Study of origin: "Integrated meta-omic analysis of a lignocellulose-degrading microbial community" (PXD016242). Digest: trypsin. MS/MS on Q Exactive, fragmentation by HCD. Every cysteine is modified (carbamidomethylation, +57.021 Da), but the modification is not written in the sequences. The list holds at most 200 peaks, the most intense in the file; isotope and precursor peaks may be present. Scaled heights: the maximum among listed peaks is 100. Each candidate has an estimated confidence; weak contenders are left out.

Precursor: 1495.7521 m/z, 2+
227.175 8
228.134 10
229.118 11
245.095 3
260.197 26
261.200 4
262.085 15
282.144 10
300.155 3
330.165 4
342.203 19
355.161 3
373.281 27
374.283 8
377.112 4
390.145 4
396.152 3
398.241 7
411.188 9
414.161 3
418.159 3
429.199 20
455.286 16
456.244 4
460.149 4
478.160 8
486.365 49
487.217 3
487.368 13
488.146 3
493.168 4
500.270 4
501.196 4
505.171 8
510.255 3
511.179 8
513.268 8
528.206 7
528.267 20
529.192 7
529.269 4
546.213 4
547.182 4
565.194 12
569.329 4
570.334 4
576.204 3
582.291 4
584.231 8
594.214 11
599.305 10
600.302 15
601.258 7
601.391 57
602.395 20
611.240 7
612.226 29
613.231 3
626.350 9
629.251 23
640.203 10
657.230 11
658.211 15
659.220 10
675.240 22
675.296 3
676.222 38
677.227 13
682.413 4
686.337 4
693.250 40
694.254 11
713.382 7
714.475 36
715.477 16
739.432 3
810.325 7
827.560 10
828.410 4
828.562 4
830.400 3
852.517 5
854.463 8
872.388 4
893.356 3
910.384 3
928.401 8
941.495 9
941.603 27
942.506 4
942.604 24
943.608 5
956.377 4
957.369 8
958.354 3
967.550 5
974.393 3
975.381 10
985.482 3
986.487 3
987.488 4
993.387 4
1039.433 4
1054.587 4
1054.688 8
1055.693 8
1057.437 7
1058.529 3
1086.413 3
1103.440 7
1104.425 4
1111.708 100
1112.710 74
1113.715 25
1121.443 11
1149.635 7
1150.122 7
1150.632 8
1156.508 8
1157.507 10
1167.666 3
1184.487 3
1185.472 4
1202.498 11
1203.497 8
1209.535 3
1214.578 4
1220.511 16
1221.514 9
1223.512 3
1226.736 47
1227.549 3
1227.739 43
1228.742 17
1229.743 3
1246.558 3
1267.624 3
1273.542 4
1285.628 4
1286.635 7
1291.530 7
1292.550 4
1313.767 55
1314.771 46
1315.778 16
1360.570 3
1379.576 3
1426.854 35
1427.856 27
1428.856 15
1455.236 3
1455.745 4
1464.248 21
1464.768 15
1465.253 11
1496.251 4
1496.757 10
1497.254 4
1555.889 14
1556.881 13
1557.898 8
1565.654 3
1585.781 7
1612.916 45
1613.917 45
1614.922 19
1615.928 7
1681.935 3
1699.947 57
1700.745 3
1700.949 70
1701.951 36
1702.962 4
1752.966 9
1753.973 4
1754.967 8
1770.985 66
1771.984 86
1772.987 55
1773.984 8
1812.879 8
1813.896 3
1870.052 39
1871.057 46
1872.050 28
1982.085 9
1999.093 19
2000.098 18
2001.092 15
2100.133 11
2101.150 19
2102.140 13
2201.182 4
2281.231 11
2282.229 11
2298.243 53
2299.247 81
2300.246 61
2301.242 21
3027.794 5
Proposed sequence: GASTDNM[Oxidation]PTTEVASGELSN[Deamidated]GINIIDLLLK
Certainty: 0.99
Not ruled out: none in contention
PTMs: oxidation on M7 and deamidation on N19
Molecular formula: C126H212N32O49S
Calculated monoisotopic mass: 2989.4802 Da
Precursor mass error: +3.2 ppm
Explained intensity: 82%
Protein match: Tyrosine--tRNA ligase (tyrS, A3DDC9)
Position in protein: 322-350
Protein's organism: Acetivibrio thermocellus
Precursor neutral mass: 2989.490 Da
Fragment ions:
260.20  y2 +LK
373.28  y3 +L
486.37  y4 +L
601.39  y5 +D
714.48  y6 +I
827.56  y7 +I
941.60  y8 +N
1054.69  y9 +I
1111.71  y10 +G
1226.74  y11 +N[Deamidated]
1313.77  y12 +S
1426.85  y13 +L
1555.89  y14 +E
1612.92  y15 +G
1699.95  y16 +S
1770.99  y17 +A
1870.05  y18 +V
1999.09  y19 +E
2100.13  y20 +T
2201.18  y21 +T
2298.24  y22 +P
1149.64  y22^2+
546.21  b6
693.25  b7 +M[Oxidation]
1121.44  b11
1220.51  b12 +V
1681.94  y16-H2O
1752.97  y17-H2O
1982.09  y19-NH3
2281.23  y22-NH3
414.16  b5-H2O
528.21  b6-H2O
529.19  b6-NH3
629.25  b7-CH4SO
675.24  b7-H2O
676.22  b7-NH3
928.40  b10-CH4SO
974.39  b10-H2O
975.38  b10-NH3
1057.44  b11-CH4SO
1103.44  b11-H2O
1104.43  b11-NH3
1156.51  b12-CH4SO
1202.50  b12-H2O
1227.55  b13-CH4SO
1273.54  b13-H2O
1360.57  b14-H2O
227.18  int. II
228.13  int. IN
229.12  int. EV
245.10  int. M[Oxidation]P
262.09  int. NM[Oxidation]
282.14  int. PTT-H2O
300.16  int. PTT
330.17  int. TEV
342.20  int. IID
377.11  int. DNM[Oxidation]
398.24  int. GINI
418.16  int. STDN
429.20  int. PTTE
455.29  int. IIDL
456.24  int. NIID
478.16  int. TDNM[Oxidation]
528.27  int. PTTEV
599.31  int. PTTEVA
261.20  y2 13C
374.28  y3 13C
487.37  y4 13C
529.27  int. PTTEV 13C
602.40  y5 13C
677.23  b7-NH3 13C
694.25  b7 13C
715.48  y6 13C
828.56  y7 13C
942.60  y8 13C
943.61  y8 13C2
1055.69  y9 13C
1112.71  y10 13C
1113.72  y10 13C2
1157.51  b12-CH4SO 13C
1203.50  b12-H2O 13C
1221.51  b12 13C
1227.74  y11 13C
1228.74  y11 13C2
1229.74  y11 13C3
1314.77  y12 13C
1315.78  y12 13C2
1427.86  y13 13C
1428.86  y13 13C2
1556.88  y14 13C
1613.92  y15 13C
1614.92  y15 13C2
1615.93  y15 13C3
1700.95  y16 13C
1701.95  y16 13C2
1702.96  y16 13C3
1753.97  y17-H2O 13C
1754.97  y17-H2O 13C2
1771.98  y17 13C
1772.99  y17 13C2
1773.98  y17 13C3
1871.06  y18 13C
1872.05  y18 13C2
2000.10  y19 13C
2001.09  y19 13C2
2101.15  y20 13C
2102.14  y20 13C2
2282.23  y22-NH3 13C
2299.25  y22 13C
2300.25  y22 13C2
2301.24  y22 13C3